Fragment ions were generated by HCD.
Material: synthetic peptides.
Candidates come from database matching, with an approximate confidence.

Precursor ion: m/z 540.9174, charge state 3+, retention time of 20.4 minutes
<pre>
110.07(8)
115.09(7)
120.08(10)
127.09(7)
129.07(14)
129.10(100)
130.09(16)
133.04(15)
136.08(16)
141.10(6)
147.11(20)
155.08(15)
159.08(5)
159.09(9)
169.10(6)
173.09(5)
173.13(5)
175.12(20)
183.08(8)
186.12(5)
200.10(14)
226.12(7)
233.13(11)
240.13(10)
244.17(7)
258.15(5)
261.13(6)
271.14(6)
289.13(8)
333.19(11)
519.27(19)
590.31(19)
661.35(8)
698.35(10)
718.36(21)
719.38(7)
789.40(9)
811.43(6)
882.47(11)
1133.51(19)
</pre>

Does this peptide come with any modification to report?
Yes. Mods: carbamidomethylation on C4 and carbamidomethylation on C8.

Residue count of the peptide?
A total of 16 residues.

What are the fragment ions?
mz,ion
129.07,b2
133.04,C(cam) immonium
159.09,W immonium
175.12,y1
200.10,b3
271.14,AGAA internal
333.19,y3
519.27,y4
590.31,y5
661.35,y6
718.36,y7
789.40,y8
1133.51,y11

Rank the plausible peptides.
AGAC[Carbamidomethyl]KPSC[Carbamidomethyl]AGAAWSAR
How sure: 99%

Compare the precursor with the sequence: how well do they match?
The error is +0.4 ppm, given a calculated m/z of 540.9172.

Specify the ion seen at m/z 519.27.
Ion: y4. m/z: 519.27. Corresponds to the last 4 residues (WSAR), charge 1+.

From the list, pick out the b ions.
b2 and b3.